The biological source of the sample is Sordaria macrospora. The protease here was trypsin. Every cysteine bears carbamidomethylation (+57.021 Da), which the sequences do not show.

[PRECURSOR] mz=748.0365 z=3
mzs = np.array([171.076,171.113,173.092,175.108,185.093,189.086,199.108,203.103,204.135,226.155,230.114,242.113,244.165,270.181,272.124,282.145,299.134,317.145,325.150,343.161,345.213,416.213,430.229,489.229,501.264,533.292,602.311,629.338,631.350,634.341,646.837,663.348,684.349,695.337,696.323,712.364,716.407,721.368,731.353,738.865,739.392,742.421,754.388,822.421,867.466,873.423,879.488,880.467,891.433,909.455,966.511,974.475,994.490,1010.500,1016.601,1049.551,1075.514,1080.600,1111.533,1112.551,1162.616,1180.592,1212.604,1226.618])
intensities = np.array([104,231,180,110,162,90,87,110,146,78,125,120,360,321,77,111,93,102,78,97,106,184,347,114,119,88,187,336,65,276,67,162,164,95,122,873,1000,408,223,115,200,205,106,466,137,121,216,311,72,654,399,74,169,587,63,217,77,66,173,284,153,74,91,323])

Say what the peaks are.
244.165 → y2 +PK
345.213 → y3 +T
533.292 → y5 +ST
634.341 → y6 +T
721.368 → y7 +S
822.421 → y8 +T
909.455 → y9 +S
1010.500 → y10 +T
1111.533 → y11 +T
1212.604 → y12 +T
173.092 → b2 +AT
489.229 → b5 +STQ
602.311 → b6 +I
731.353 → b7 +E
226.155 → y2-H2O
891.433 → y9-H2O
242.113 → b3-H2O
343.161 → b4-H2O
299.134 → internal STQ-H2O
317.145 → internal STQ
430.229 → internal STQI

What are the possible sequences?
ATSTQIEPTTTTTSTSTSTTPK
Reliability: near certain

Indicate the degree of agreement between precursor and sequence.
Since the calculated m/z is 748.0359, the error works out to +0.8 ppm.

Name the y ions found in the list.
y2, y3, y5, y6, y7, y8, y9, y10, y11 and y12.

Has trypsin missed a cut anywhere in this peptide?
None were missed.